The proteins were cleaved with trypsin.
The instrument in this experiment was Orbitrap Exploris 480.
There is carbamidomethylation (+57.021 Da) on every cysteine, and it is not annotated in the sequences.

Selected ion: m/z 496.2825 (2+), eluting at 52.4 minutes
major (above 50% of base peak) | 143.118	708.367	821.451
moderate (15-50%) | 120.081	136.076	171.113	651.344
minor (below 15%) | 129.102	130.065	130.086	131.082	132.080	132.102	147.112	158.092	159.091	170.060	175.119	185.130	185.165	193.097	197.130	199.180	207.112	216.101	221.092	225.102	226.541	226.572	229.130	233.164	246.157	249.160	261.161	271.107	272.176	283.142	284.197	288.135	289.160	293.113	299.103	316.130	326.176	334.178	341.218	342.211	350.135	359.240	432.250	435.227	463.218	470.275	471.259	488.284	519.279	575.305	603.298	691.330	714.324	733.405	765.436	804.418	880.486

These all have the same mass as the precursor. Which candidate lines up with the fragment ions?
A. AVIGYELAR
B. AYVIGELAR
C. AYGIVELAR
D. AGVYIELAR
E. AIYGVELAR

The answer is A, AVIGYELAR. Matched b and y ions by option: 11 for A, 5 for B, 4 for C, 5 for D and 5 for E.

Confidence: very high
Fragment annotation:
mz,ion
136.076,imm Y
143.118,a(2)+
158.092,y(1)-NH3+
171.113,b(2)+
175.119,y(1)+
185.130,internal LA
193.097,internal GY-CO
221.092,internal GY
229.130,y(2)-NH3+
246.157,y(2)+
284.197,b(3)+
293.113,internal YE
326.176,y(5)++
334.178,internal IGY
341.218,b(4)+
342.211,y(3)-NH3+
350.135,internal GYE
359.240,y(3)+
463.218,internal IGYE
470.275,y(4)-H2O+
471.259,y(4)-NH3+
488.284,y(4)+
651.344,y(5)+
708.367,y(6)+
804.418,y(7)-NH3+
821.451,y(7)+